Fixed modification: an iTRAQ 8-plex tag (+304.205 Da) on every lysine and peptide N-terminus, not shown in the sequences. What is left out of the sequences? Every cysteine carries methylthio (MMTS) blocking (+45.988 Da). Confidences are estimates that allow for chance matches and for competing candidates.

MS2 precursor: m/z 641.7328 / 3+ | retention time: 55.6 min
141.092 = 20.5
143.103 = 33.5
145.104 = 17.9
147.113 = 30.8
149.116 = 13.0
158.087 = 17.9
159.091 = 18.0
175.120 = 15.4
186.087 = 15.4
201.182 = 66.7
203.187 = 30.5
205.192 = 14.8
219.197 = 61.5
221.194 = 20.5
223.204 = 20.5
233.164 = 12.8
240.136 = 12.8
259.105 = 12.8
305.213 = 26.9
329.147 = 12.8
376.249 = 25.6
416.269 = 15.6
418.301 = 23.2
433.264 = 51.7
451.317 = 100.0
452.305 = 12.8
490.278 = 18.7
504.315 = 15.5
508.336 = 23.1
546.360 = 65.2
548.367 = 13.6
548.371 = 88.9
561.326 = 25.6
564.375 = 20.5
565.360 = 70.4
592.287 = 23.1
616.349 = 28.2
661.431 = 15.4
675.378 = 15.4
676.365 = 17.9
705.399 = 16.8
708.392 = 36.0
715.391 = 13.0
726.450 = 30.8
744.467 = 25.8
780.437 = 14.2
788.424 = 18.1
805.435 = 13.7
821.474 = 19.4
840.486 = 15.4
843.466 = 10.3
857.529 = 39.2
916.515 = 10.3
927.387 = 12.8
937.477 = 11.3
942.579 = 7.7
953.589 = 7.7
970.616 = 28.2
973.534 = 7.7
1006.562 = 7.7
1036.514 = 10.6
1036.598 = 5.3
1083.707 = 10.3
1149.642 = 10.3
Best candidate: QLPTLILFQGGK
Match probability: 99%
Runners-up: -
Modified residues: only the fixed ones
Molecular formula: C76[13C]14H151N21[15N]2O22
Theoretical neutral mass: 1922.1814 Da
Error: -2.5 ppm
Explained intensity: 32%
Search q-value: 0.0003
Species: Homo sapiens
Observed mass: 1922.177 Da
Residues the ladder does not order: P3-T4, F8-Q9
Matched peaks:
141.092 = 20.5 "n/a"
143.103 = 33.5 "n/a"
145.104 = 17.9 "n/a"
147.113 = 30.8 "n/a"
149.116 = 13.0 "n/a"
158.087 = 17.9 "n/a"
159.091 = 18.0 "n/a"
175.120 = 15.4 "n/a"
186.087 = 15.4 "n/a"
201.182 = 66.7 "n/a"
203.187 = 30.5 "n/a"
205.192 = 14.8 "n/a"
219.197 = 61.5 "n/a"
221.194 = 20.5 "n/a"
223.204 = 20.5 "n/a"
233.164 = 12.8 "n/a"
240.136 = 12.8 "n/a"
259.105 = 12.8 "n/a"
305.213 = 26.9 "cleaved tag"
329.147 = 12.8 "n/a"
376.249 = 25.6 "n/a"
416.269 = 15.6 "n/a"
418.301 = 23.2 "n/a"
433.264 = 51.7 "b1+"
451.317 = 100.0 "y1+"
452.305 = 12.8 "n/a"
490.278 = 18.7 "n/a"
504.315 = 15.5 "n/a"
508.336 = 23.1 "y2+"
546.360 = 65.2 "b2+"
548.367 = 13.6 "n/a"
548.371 = 88.9 "n/a"
561.326 = 25.6 "n/a"
564.375 = 20.5 "n/a"
565.360 = 70.4 "y3+"
592.287 = 23.1 "n/a"
616.349 = 28.2 "n/a"
661.431 = 15.4 "n/a"
675.378 = 15.4 "n/a"
676.365 = 17.9 "n/a"
705.399 = 16.8 "n/a"
708.392 = 36.0 "n/a"
715.391 = 13.0 "n/a"
726.450 = 30.8 "b4-H2O+"
744.467 = 25.8 "b4+"
780.437 = 14.2 "n/a"
788.424 = 18.1 "n/a"
805.435 = 13.7 "n/a"
821.474 = 19.4 "n/a"
840.486 = 15.4 "y5+"
843.466 = 10.3 "n/a"
857.529 = 39.2 "b5+"
916.515 = 10.3 "n/a"
927.387 = 12.8 "n/a"
937.477 = 11.3 "n/a"
942.579 = 7.7 "n/a"
953.589 = 7.7 "y6+"
970.616 = 28.2 "b6+"
973.534 = 7.7 "n/a"
1006.562 = 7.7 "n/a"
1036.514 = 10.6 "n/a"
1036.598 = 5.3 "n/a"
1083.707 = 10.3 "b7+"
1149.642 = 10.3 "n/a"

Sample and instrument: Organism(s): Homo sapiens. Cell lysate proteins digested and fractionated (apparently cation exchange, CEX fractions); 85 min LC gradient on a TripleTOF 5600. Digestion: trypsin. Acquired on TripleTOF 5600.